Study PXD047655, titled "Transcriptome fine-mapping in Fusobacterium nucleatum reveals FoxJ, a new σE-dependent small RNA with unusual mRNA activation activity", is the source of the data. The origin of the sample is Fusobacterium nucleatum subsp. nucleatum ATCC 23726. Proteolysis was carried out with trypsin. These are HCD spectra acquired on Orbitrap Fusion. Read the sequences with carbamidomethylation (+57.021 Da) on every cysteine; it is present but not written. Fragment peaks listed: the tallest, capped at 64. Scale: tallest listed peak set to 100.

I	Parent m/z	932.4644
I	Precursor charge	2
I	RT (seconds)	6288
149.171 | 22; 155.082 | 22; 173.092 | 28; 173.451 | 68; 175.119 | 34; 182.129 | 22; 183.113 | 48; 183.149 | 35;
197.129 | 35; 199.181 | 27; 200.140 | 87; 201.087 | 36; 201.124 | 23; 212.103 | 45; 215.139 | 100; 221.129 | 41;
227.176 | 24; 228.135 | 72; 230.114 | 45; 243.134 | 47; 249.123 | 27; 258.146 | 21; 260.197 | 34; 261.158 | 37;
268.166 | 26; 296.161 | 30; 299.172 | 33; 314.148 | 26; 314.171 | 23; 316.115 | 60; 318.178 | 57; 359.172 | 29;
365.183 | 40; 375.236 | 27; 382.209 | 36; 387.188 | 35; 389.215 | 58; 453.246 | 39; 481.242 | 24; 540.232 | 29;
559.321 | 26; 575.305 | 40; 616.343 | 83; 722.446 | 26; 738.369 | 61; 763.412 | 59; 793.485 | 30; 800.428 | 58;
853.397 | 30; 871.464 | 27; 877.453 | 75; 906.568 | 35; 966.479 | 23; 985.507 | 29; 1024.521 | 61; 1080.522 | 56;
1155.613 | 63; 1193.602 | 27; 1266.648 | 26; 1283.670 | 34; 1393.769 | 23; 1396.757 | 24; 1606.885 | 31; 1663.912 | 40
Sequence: EIAEDLINLDYGIEEK
Confidence: 99%
Formula: C82H130N18O31; Mass error: -0.4 ppm; Share of listed intensity explained: 23%; Bonds covered: 8 of 15; Protein match: UvrABC system protein B (uvrB, Q8RGR2); Protein positions: 593-608; Taxon: Fusobacterium nucleatum; Precursor neutral mass: 1862.914 Da; Stretches of unproven order: E1-I2, E4-L6, G12-K16
Peak labels: 215.139 a2, 243.134 b2, 258.146 y2-H2O, 296.161 b3-H2O, 314.171 b3, 316.115 internal-AED, 387.188 y3-H2O, 540.232 b5-H2O, 575.305 y5, 738.369 y6, 853.397 y7, 966.479 y8, 1080.522 y9, 1193.602 y10